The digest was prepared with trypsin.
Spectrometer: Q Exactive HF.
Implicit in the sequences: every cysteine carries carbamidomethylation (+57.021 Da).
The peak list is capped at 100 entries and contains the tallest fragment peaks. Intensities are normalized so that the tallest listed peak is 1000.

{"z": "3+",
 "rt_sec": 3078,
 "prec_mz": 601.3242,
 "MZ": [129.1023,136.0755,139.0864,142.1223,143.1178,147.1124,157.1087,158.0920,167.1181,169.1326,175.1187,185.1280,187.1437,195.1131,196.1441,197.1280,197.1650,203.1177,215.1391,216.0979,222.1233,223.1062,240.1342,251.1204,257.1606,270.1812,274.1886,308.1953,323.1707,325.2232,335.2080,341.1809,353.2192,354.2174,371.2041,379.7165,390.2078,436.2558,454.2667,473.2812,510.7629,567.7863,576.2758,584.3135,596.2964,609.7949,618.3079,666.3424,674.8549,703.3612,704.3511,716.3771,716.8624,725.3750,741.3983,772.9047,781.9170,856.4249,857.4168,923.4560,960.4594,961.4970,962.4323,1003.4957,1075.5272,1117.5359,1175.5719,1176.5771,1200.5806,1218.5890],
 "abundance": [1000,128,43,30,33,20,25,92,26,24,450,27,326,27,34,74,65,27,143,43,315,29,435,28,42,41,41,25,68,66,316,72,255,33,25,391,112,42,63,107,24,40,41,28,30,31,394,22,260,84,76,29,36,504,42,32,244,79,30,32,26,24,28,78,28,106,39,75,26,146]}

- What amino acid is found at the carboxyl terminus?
  The residue is arginine (R).

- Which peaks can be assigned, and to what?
  y1+ 175.1187 | y2+ 274.1886 | y4+ 473.2812 | y6++ 379.7165 | y8++ 510.7629 | y9++ 567.7863 | y10++ 618.3079 | y11++ 674.8549 | y12++ 725.3750 | y13++ 781.9170 | b2+ 240.1342 | b3+ 353.2192 | b4+ 454.2667 | y1-H2O+ 157.1087 | y1-NH3+ 158.0920 | y2-NH3+ 257.1606 | y5-H2O+ 584.3135 | y6-NH3+ 741.3983 | y6-NH3++ 371.2041 | y7-NH3+ 856.4249 | y8-NH3+ 1003.4957 | y9-NH3+ 1117.5359 | y10-NH3+ 1218.5890 | y10-NH3++ 609.7949 | y11-NH3++ 666.3424 | y12-H2O++ 716.3771 | y12-NH3++ 716.8624 | y13-H2O++ 772.9047 | b2-H2O+ 222.1233 | b2-NH3+ 223.1062 | b3-H2O+ 335.2080 | b4-H2O+ 436.2558 | a3+ 325.2232 | int. LT-CO 187.1437 | int. LT-H2O 197.1280 | int. LT 215.1391 | int. TN 216.0979

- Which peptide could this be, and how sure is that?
  1. (pyro)-QKLTITNFDREAQVR (prob. 99%)

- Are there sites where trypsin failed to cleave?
  2 missed: after K2 and R10.